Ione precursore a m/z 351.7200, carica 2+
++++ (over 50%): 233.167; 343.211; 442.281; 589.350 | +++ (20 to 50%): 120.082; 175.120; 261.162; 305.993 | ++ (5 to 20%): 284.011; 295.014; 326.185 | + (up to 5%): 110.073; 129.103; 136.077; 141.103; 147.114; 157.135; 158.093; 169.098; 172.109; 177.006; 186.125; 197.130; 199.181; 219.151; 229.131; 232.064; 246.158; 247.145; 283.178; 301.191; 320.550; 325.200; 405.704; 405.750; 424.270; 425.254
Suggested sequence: IFVPAR 99%
Formula: C34H55N9O7
Calculated mass: 701.4224 Da
Error: +4.3 ppm
Share of listed intensity explained: 87%
Bond coverage: 5 of 5
Species: Homo sapiens
Neutral mass: 701.425 Da
Fragment ions: 442.28 [y4], 343.21 [y3], 589.35 [y5], 233.17 [a2], 120.08 [immonium F], 261.16 [b2], 175.12 [y1], 326.19 [y3-NH3], 169.10 [internal PA], 219.15 [internal FV-CO], 325.20 [y3-H2O], 424.27 [y4-H2O], 246.16 [y2], 425.25 [y4-NH3], 197.13 [internal VP], 229.13 [y2-NH3], 158.09 [y1-NH3], 141.10 [internal PA-CO], 247.15 [internal FV]

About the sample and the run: This sample is of Homo sapiens origin. The protease used was trypsin. Fragmented by HCD.